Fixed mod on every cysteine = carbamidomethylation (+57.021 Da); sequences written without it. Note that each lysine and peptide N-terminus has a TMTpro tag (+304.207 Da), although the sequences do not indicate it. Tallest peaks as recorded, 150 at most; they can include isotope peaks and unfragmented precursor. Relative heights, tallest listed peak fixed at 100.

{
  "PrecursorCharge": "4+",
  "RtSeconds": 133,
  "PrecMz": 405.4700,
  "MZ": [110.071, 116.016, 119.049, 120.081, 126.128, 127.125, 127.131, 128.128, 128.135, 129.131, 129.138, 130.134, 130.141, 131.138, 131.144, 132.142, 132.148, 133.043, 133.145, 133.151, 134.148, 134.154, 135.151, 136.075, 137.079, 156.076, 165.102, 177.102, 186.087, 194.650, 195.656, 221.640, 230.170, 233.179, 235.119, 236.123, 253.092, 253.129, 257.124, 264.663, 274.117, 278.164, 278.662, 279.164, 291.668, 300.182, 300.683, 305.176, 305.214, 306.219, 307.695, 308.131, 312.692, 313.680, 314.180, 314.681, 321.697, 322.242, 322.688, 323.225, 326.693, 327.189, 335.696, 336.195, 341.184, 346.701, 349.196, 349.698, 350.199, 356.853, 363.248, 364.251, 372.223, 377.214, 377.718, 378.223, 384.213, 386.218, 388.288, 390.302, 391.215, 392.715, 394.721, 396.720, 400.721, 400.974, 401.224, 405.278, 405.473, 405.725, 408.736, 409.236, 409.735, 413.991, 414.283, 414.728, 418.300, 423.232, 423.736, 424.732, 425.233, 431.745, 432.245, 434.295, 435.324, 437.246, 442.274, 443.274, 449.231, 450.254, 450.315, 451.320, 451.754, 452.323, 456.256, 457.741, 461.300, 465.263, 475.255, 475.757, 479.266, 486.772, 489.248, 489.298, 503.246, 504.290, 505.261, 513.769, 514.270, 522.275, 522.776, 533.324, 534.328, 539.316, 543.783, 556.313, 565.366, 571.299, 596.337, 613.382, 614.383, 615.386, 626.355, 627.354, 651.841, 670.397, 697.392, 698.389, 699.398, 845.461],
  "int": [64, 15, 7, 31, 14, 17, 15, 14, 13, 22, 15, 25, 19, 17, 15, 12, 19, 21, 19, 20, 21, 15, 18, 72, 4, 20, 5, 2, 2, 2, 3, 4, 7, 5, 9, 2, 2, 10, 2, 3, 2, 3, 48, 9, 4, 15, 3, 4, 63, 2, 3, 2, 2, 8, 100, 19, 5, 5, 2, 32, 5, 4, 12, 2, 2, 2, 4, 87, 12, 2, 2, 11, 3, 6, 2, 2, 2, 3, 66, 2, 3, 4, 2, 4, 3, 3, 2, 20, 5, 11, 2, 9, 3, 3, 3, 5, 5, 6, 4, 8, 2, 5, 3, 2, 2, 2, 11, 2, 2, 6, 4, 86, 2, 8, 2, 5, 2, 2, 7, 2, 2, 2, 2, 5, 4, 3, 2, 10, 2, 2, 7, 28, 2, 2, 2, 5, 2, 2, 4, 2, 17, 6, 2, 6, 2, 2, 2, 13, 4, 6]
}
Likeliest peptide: HNAAFCYK
Estimated confidence: 99%
Modifications: only the fixed ones
Formula: C61[13C]14H113N15[15N]4O18S
Calculated monoisotopic mass: 1617.8583 Da
Matched intensity: 66%
Backbone bonds with an ion: 7 of 7
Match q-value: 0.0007
From protein: Sorbitol dehydrogenase (SORD, Q00796)
Observed mass: 1617.851 Da
Peak annotations: 451.320 [y1] | 614.383 [y2] | 307.695 [y2²⁺] | 442.274 [b1] | 221.640 [b1²⁺] | 556.313 [b2] | 278.662 [b2²⁺] | 627.354 [b3] | 314.180 [b3²⁺] | 698.389 [b4] | 349.698 [b4²⁺] | 845.461 [b5] | 423.232 [b5²⁺] | 503.246 [b6²⁺] | 434.295 [y1-NH3] | 305.176 [b3-H2O²⁺] | 341.184 [b4-NH3²⁺] | 670.397 [a4] | 405.473 [precursor⁴⁺] | 186.087 [int. NA] | 257.124 [int. NAA] | 110.071 [imm(H)] | 120.081 [imm(F)] | 133.043 [imm(C(cam))] | 136.075 [imm(Y)] | 305.214 [intact tag] | 126.128 [tag reporter] | 127.125 [tag reporter] | 127.131 [tag reporter] | 128.128 [tag reporter] | 128.135 [tag reporter] | 129.131 [tag reporter] | 129.138 [tag reporter] | 130.134 [tag reporter] | 130.141 [tag reporter] | 131.138 [tag reporter] | 131.144 [tag reporter] | 132.142 [tag reporter] | 132.148 [tag reporter] | 133.145 [tag reporter] | 133.151 [tag reporter] | 134.148 [tag reporter] | 134.154 [tag reporter] | 135.151 [tag reporter] | 137.079 [imm(Y) M+1] | 279.164 [b2²⁺ M+1] | 306.219 [intact tag M+1] | 314.681 [b3²⁺ M+1] | 350.199 [b4²⁺ M+1] | 423.736 [b5²⁺ M+1] | 443.274 [b1 M+1] | 452.323 [y1 M+1] | 615.386 [y2 M+1] | 699.398 [b4 M+1]

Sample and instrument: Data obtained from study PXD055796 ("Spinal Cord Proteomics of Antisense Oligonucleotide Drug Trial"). organism=Homo sapiens. Conditions of this sample: run type: fraction series; material: spinal cord tissue; extract: high-pH reversed-phase peptide fraction; fraction: 06. The digestion used trypsin. The measurements used Orbitrap Astral as the mass spectrometer and HCD for fragmentation.